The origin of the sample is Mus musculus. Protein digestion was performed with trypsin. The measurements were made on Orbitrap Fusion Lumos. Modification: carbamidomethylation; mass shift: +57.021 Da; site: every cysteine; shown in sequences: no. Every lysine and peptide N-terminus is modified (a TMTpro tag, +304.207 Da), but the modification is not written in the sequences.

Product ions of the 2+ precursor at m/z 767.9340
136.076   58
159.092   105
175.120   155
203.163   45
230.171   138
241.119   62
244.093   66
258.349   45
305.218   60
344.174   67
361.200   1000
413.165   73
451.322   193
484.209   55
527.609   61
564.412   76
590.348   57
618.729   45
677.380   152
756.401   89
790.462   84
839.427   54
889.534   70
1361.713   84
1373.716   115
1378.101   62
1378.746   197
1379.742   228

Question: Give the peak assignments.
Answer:
159.092	imm. W
175.120	y1
305.218	intact tag
344.174	y2-NH3
361.200	y2
590.348	b3
677.380	b4
790.462	b5
889.534	b6

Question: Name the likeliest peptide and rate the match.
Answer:
  GVESIVAVDWR (prob. 99%)

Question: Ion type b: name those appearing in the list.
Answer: b3, b4, b5 and b6.

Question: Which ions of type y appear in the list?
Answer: y1 and y2.

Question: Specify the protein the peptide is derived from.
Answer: Eukaryotic translation initiation factor 2D (Eif2d, Q61211), residues 325 to 335.